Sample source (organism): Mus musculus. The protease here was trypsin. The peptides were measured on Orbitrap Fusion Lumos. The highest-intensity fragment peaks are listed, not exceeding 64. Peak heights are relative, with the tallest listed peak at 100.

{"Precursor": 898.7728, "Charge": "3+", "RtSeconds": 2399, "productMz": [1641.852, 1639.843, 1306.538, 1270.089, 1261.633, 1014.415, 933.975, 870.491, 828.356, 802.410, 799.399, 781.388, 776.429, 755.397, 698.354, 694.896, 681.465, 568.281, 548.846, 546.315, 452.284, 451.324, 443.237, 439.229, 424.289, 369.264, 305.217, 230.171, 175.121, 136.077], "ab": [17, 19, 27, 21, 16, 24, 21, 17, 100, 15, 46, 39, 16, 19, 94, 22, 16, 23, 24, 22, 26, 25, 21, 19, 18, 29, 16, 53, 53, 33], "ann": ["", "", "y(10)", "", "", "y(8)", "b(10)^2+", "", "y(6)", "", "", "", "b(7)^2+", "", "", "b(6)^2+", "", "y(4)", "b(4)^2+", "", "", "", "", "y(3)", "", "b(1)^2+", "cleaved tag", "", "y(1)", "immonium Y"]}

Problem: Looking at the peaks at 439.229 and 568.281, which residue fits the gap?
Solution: Measured gap 129.052 versus residue mass 129.043: a match to glutamate (E).

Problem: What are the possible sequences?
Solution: (tmtpro)-K(tmtpro)VMEYEYEADMEETYR
Est. probability: 99%

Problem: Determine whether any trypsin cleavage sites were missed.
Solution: Missed cleavage count: 1; located after K1.

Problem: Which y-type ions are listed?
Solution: y1, y3, y4, y6, y8 and y10.